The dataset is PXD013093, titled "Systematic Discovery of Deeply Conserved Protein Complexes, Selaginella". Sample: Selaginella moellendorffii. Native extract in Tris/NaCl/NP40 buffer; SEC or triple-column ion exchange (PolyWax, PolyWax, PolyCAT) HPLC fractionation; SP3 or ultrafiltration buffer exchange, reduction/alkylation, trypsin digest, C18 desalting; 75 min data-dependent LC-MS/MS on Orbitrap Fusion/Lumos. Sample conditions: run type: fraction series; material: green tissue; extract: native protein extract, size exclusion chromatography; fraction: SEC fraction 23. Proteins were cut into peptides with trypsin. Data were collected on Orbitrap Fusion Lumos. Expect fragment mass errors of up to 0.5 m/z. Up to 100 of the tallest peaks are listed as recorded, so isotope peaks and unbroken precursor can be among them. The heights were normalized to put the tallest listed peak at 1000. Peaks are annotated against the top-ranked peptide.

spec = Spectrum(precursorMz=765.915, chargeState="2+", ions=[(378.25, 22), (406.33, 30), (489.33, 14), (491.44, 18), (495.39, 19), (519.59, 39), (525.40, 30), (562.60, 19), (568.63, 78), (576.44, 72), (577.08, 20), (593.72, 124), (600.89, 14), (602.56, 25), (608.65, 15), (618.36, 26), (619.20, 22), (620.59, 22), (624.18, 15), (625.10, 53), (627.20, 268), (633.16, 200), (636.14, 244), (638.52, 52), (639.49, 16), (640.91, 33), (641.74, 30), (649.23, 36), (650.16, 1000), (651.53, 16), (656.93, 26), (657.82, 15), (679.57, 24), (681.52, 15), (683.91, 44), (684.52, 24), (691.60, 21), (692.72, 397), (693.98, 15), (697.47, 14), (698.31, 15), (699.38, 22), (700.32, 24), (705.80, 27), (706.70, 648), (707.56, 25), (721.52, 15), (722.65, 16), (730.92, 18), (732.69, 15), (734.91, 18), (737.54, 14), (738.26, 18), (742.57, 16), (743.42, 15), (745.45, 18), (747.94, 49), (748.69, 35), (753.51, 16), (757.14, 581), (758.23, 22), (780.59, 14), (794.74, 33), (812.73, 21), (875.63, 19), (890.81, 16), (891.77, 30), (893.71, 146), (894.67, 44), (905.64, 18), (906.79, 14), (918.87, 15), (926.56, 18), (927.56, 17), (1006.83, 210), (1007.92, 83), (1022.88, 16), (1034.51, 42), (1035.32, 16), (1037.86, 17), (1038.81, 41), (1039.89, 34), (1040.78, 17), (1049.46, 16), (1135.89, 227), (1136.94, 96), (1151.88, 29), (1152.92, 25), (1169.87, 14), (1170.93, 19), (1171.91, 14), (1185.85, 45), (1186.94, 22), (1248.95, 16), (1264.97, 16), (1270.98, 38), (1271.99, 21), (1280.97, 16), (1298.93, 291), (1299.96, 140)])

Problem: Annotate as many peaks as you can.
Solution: 525.40 -> y_4+, 638.52 -> y_5+, 636.14 -> y_11++, 679.57 -> b_6+, 794.74 -> b_7+, 893.71 -> b_8+, 1006.83 -> b_9+, 1135.89 -> b_10+, 1298.93 -> b_11+, 650.16 -> b_11++, 706.70 -> b_12++, 620.59 -> y_5-H2O+, 627.20 -> y_11-H2O++, 757.14 -> parent-H2O++, 639.49 -> y_5+ isotope, 894.67 -> b_8+ isotope, 1007.92 -> b_9+ isotope, 1136.94 -> b_10+ isotope, 1299.96 -> b_11+ isotope

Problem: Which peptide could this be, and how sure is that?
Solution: LFPHLADVIEYLT
Estimated probability: 0.99
Competing matches: nothing close